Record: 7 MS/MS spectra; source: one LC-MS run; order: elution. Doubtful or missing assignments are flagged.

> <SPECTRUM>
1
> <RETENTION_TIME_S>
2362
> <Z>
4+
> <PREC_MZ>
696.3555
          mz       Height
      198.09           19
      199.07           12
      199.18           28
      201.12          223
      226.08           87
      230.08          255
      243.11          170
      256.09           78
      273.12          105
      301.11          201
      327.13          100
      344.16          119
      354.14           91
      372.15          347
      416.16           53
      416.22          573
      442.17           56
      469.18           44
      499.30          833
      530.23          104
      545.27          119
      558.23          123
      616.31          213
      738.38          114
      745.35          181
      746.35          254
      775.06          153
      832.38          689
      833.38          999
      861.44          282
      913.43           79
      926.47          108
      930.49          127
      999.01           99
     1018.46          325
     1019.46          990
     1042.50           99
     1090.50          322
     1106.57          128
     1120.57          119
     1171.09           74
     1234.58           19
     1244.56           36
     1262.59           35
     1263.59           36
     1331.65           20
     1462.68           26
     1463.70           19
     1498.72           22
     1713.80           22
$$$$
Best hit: SINQQSGAHVELQRNPPPNTDPNLR [high, 90%]
Assigned peaks: 499.30 [y4], 926.47 [y8], 1120.57 [y10], 930.49 [y16²⁺], 999.01 [y17²⁺], 1106.57 [y20²⁺], 861.44 [y23³⁺], 201.12 [b2], 273.12 [internal-QSG], 344.16 [internal-QQS]
Probable second peptide in the scan: GGDAAWSEAEPGSR (2+), giving 230.08 [b3], 301.11 [b4], 372.15 [b5], 416.22 [y4], 545.27 [y5], 558.23 [b6], 616.31 [y6], 745.35 [y7], 832.38 [y8], 1018.46 [y9]

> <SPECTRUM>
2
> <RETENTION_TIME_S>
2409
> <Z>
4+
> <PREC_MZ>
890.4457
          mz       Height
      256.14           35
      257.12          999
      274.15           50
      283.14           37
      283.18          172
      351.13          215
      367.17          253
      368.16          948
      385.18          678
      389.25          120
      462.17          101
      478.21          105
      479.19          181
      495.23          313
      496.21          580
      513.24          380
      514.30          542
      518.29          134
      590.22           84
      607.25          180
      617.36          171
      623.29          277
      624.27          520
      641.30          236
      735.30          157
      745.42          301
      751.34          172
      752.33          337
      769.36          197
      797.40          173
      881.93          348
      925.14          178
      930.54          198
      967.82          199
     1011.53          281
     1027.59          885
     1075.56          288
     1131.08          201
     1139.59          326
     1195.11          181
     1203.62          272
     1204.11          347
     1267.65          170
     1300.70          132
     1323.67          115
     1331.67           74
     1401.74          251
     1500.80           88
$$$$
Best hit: QQQQQQQQQQQQQQQHVTSWPGKQVETLR [very high, 99%]
Assigned peaks: 389.25 [y3], 518.29 [y4], 617.36 [y5], 745.42 [y6], 930.54 [y8], 1027.59 [y9], 514.30 [y9²⁺], 1300.70 [y11], 1401.74 [y12], 1011.53 [y17²⁺], 1075.56 [y18²⁺], 1139.59 [y19²⁺], 1203.62 [y20²⁺], 1267.65 [y21²⁺], 1331.67 [y22²⁺], 257.12 [b2], 385.18 [b3], 513.24 [b4], 641.30 [b5], 769.36 [b6], 1131.08 [y19-NH3²⁺], 1195.11 [y20-NH3²⁺], 367.17 [b3-H2O], 368.16 [b3-NH3], 495.23 [b4-H2O], 496.21 [b4-NH3], 623.29 [b5-H2O], 624.27 [b5-NH3], 751.34 [b6-H2O], 752.33 [b6-NH3], 283.18 [internal-PGK]

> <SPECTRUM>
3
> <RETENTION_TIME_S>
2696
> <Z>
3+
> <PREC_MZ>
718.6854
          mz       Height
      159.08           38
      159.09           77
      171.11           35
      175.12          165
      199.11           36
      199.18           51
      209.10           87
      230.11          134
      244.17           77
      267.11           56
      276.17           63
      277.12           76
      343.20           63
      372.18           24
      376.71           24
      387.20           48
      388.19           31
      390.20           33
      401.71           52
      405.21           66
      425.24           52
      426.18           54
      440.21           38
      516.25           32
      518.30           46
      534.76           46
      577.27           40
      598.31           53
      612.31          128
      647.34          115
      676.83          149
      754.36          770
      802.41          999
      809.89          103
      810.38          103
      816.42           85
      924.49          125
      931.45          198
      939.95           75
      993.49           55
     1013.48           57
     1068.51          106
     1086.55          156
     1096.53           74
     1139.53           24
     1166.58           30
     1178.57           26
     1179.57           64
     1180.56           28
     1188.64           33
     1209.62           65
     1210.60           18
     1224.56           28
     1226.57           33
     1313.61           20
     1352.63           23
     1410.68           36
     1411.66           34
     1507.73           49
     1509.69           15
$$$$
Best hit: KFEIEPPSSAHEPGGSLSER [very high, 99%]
Assigned peaks: 175.12 [y1], 802.41 [y8], 401.71 [y8²⁺], 931.45 [y9], 1068.51 [y10], 534.76 [y10²⁺], 1139.53 [y11], 1226.57 [y12], 1313.61 [y13], 1410.68 [y14], 1507.73 [y15], 754.36 [y15²⁺], 939.95 [y18²⁺], 1013.48 [y19²⁺], 276.17 [b2], 405.21 [b3], 518.30 [b4], 647.34 [b5], 1086.55 [b10], 612.31 [b11²⁺], 1352.63 [b12], 676.83 [b12²⁺], 809.89 [y16-H2O²⁺], 810.38 [y16-NH3²⁺], 387.20 [b3-H2O], 388.19 [b3-NH3], 159.08 [internal-SA], 209.10 [internal-AH], 267.11 [internal-HE], 277.12 [internal-FE], 390.20 [internal-FEI], 440.21 [internal-PPSSA], 577.27 [internal-PPSSAH]

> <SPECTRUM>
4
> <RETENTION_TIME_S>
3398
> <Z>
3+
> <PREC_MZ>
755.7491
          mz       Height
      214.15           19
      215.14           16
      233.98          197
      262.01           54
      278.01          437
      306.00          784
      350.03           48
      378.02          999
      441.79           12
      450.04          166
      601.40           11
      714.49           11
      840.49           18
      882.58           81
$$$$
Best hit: QIANTKGNENANGAPAITLLVR [low, 60%]
Assigned peaks: 601.40 [y5], 714.49 [y6], 882.58 [y8], 441.79 [y8²⁺], 214.15 [a2]

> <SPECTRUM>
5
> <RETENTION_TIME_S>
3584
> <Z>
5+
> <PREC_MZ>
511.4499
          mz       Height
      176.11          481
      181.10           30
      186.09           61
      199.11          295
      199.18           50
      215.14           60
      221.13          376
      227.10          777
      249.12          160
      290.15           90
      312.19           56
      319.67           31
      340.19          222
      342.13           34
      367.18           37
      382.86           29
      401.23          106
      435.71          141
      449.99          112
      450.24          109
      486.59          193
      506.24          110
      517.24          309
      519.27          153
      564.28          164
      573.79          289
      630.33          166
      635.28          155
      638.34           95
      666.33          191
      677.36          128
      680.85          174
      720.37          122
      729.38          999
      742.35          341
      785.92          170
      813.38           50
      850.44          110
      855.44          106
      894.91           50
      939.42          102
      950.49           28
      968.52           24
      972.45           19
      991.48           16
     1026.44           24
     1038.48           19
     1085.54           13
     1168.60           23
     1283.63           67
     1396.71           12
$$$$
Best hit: SRGFAFVYFERIDDSKEAMER [high, 90%]
Assigned peaks: 506.24 [y4], 635.28 [y5], 813.38 [y13²⁺], 894.91 [y14²⁺], 519.27 [b5], 666.33 [b6], 638.34 [a6]

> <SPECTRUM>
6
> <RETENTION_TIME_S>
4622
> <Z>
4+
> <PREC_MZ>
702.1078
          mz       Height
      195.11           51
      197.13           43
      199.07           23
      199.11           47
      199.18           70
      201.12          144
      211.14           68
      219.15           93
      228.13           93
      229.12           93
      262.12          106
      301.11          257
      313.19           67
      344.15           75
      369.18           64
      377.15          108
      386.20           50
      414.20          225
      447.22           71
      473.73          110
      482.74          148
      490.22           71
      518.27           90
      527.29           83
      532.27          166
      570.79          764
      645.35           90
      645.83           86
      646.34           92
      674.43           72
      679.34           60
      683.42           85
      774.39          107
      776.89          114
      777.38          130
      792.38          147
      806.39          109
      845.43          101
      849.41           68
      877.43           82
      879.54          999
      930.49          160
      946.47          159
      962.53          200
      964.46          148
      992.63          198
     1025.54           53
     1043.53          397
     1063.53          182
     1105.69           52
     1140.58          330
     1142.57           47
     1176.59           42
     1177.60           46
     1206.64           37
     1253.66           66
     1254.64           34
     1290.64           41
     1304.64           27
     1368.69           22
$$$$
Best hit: GIDFHHVSAVLNFDLPPTAEAYVHR [very high, 99%]
Assigned peaks: 645.35 [y5], 774.39 [y6], 845.43 [y7], 946.47 [y8], 1043.53 [y9], 1140.58 [y10], 570.79 [y10²⁺], 1253.66 [y11], 1368.69 [y12], 806.39 [b7], 447.22 [b8²⁺], 964.46 [b9], 482.74 [b9²⁺], 1063.53 [b10], 532.27 [b10²⁺], 1290.64 [b12], 645.83 [b12²⁺], 776.89 [b14²⁺], 930.49 [b17²⁺], 473.73 [b9-H2O²⁺], 195.11 [internal-PP], 199.11 [internal-PT], 201.12 [internal-ID-CO], 211.14 [internal-LP], 228.13 [internal-LN], 229.12 [internal-ID], 262.12 [internal-NF], 377.15 [internal-NFD], 777.38 [b14²⁺+i]

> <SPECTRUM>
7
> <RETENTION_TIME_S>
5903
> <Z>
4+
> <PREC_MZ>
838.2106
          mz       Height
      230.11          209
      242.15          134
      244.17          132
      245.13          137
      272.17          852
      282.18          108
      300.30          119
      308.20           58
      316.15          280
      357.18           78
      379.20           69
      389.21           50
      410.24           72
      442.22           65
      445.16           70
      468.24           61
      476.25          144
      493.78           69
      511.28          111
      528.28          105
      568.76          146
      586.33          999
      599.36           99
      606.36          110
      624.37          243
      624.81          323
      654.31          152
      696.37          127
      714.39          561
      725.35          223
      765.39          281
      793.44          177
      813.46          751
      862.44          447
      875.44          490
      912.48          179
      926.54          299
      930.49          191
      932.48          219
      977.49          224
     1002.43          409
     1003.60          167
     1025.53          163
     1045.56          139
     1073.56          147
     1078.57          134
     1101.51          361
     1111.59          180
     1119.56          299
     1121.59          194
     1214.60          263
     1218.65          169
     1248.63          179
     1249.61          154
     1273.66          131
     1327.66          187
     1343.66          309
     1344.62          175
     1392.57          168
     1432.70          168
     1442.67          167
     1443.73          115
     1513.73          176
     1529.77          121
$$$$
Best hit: TQPLALPPPPPPPLPLPPPPSPPLADEQPEPR [high, 90%]
Assigned peaks: 272.17 [y2], 1248.63 [y11], 624.81 [y11²⁺], 1432.70 [y13], 1529.77 [y14], 765.39 [y14²⁺], 862.44 [y16²⁺], 230.11 [b2], 511.28 [b5], 624.37 [b6], 606.36 [b6-H2O], 308.20 [internal-LPP], 379.20 [internal-PPPS], 476.25 [internal-PPPPS], 599.36 [internal-PPPPPL], 654.31 [internal-PLADEQ]

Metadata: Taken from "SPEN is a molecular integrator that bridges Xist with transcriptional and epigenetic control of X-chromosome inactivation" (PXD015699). Biological source: Mus musculus. Sample conditions: material: nuclear extract; extract: GFP-trap immunoprecipitate. Enzyme used for proteolysis: trypsin. The instrument in this experiment was Q Exactive HF-X; ions were fragmented by HCD.